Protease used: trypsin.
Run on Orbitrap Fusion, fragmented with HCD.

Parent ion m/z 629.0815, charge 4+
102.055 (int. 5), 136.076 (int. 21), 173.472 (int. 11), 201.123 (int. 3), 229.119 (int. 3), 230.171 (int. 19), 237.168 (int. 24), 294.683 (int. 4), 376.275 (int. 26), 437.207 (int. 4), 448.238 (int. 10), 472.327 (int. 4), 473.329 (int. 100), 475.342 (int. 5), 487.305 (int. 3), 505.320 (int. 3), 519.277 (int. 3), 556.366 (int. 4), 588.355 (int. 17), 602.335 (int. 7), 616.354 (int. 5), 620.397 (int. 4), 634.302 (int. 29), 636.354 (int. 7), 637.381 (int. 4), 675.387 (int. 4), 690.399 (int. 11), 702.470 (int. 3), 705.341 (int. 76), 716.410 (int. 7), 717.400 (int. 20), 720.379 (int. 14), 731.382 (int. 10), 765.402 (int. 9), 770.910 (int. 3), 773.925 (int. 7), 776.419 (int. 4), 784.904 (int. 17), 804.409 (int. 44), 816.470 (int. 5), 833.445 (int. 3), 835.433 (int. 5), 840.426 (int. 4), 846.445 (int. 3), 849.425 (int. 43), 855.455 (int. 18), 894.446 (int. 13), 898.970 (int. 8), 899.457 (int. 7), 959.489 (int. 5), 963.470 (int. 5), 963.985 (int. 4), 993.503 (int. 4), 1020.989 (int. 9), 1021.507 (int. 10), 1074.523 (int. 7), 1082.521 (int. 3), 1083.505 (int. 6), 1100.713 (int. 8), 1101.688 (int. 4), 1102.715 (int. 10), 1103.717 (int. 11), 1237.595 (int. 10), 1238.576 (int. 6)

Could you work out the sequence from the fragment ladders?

The precursor at m/z 629.0815 with charge 4+ has a neutral mass of 2512.297 Da.

y series, read from the C-terminus, beginning at water plus a proton (19.018):
y1 376.275: +357.257 = K(+229.16)
y2 473.329: +97.054 = P
y3 588.355: +115.026 = D
y4 717.400: +129.045 = E
y5 816.470: +99.070 = V
Whole peptide (MH+) minus the last y ion: 1696.83 = residues not identified by this step

Series: b; read from: N-terminus; start: a proton (1.007):
b? 448.238: +447.231 = a mass that would fit A + M(+15.99), or M + S, after taking off the terminal +229.16
b? 519.277: +71.039 = A
b? 634.302: +115.025 = D
b? 705.341: +71.039 = A
b? 804.409: +99.068 = V

From b 804.409, y 816.470 and the neutral mass: 893.43 = residues not identified by this step

The steps fix <447.231>ADAV<893.43>VEDPK(tmt), where a mass stands for residues that they leave open.

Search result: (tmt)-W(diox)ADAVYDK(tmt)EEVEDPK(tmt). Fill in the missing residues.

447.231: (tmt)-W(diox), 447.232 by calculation
893.43: YDK(tmt)EE, 893.433 by calculation
Total: 2512.294 Da calculated, 2512.297 Da from the precursor.

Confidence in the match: 0.90
Ions assigned: imm(E) (102.06), imm(Y) (136.08), int EV-CO (201.12), int EV (229.12), cleaved tag (230.17), y2^2 (237.17), y3^2 (294.68), y1 (376.28), b1 (448.24), y2 (473.33), int K(tmt)E (487.31), b2 (519.28), y3 (588.36), int DK(tmt)E (602.34), int K(tmt)EE (616.35), b3 (634.30), int YDK(tmt) (636.35), b4 (705.34), y8^2 (716.41), y4 (717.40), b8^2 (720.38), int DK(tmt)EE (731.38), y9-NH3^2 (765.40), y9^2 (773.93), a5 (776.42), b9^2 (784.90), b5 (804.41), y5 (816.47), b10-H2O^2 (840.43), y10-H2O^2 (846.45), b10^2 (849.43), y10^2 (855.46), b11^2 (898.97), b12^2 (963.47), b13^2 (1020.99)